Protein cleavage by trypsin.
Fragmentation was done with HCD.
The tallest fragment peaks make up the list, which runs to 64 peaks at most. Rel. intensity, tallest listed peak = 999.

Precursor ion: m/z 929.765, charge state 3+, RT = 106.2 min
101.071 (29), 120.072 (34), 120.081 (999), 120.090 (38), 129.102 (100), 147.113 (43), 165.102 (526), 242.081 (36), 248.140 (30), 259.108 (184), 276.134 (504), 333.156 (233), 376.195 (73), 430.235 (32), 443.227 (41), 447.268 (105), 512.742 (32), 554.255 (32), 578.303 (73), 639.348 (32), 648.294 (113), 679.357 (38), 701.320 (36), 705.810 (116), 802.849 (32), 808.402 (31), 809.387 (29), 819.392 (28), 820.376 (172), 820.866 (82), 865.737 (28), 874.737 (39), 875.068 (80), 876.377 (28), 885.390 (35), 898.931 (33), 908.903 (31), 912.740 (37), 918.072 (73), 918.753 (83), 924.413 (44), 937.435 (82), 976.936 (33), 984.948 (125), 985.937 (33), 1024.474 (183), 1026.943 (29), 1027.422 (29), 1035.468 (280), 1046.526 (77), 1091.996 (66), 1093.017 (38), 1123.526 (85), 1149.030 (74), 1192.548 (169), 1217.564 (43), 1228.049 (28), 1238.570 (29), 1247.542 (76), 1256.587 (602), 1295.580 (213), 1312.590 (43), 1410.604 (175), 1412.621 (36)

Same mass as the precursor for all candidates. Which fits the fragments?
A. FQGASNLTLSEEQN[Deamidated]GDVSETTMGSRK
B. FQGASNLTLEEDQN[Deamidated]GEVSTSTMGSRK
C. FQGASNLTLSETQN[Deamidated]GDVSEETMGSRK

Answer: C

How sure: 0.99
Annotation: 147.113: y1 | 447.268: y4 | 578.303: y5 | 679.357: y6 | 808.402: y7 | 937.435: y8 | 1024.474: y9 | 512.742: y9(2+) | 1123.526: y10 | 1238.570: y11 | 1295.580: y12 | 648.294: y12(2+) | 1410.604: y13 | 705.810: y13(2+) | 820.376: y15(2+) | 984.948: y18(2+) | 1035.468: y19(2+) | 1091.996: y20(2+) | 1149.030: y21(2+) | 1192.548: y22(2+) | 1228.049: y23(2+) | 1256.587: y24(2+) | 276.134: b2 | 333.156: b3 | 819.392: b8 | 129.102: y1-H2O | 430.235: y4-NH3 | 876.377: y16-NH3(2+) | 1026.943: y19-NH3(2+) | 259.108: b2-NH3 | 701.320: b7-NH3 | 1312.590: b25-NH3(2+) | 248.140: a2 | 101.071: imm Q | 120.081: imm F